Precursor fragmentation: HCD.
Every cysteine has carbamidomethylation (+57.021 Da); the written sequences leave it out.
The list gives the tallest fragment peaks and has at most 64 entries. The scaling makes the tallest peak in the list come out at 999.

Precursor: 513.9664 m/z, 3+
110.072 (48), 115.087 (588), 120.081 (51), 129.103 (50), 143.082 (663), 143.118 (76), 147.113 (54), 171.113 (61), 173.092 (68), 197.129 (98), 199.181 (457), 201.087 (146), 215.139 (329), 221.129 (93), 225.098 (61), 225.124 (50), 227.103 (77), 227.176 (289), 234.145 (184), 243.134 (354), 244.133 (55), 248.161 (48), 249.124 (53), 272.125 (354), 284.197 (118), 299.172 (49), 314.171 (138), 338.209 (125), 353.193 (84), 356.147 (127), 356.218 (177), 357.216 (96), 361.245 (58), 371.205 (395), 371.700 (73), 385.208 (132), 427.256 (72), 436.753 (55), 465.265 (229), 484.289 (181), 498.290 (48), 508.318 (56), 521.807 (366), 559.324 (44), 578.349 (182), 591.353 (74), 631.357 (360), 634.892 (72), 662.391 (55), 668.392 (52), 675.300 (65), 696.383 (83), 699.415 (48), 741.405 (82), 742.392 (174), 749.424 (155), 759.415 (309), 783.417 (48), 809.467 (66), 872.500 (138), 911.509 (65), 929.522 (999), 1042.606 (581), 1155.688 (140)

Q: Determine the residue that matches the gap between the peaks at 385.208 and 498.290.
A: Observed 113.082, residue mass 113.084, matched to leucine or isoleucine (L/I).

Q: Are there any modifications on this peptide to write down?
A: Modifications to report: none.

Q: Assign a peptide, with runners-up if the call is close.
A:
  AAEIILGLQFLHSK, very high, 99%

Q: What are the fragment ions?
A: {"imm. H": 110.072, "a2": 115.087, "imm. F": 120.081, "y1-H2O": 129.103, "b2": 143.082, "int LG-CO": 143.118, "y1": 147.113, "int LG": 171.113, "int AE-CO": 173.092, "int II-CO": 199.181, "int AE": 201.087, "int EI-CO": 215.139, "int HS": 225.098, "int EI-H2O": 225.124, "int II": 227.176, "y2": 234.145, "int EI": 243.134, "b3": 272.125, "int ILG": 284.197, "int GLQ": 299.172, "int AEI": 314.171, "int EII-H2O": 338.209, "y3-H2O": 353.193, "int EII": 356.218, "a4": 357.216, "y3": 371.205, "y6-NH3++": 371.700, "b4": 385.208, "int AEII": 427.256, "y7++": 436.753, "y8++": 465.265, "y4": 484.289, "b5": 498.290, "y9++": 521.807, "y10++": 578.349, "y5": 631.357, "y11++": 634.892, "y12++": 699.415, "y6-H2O": 741.405, "y6-NH3": 742.392, "y6": 759.415, "y7": 872.500, "y8-H2O": 911.509, "y8": 929.522, "y9": 1042.606, "y10": 1155.688}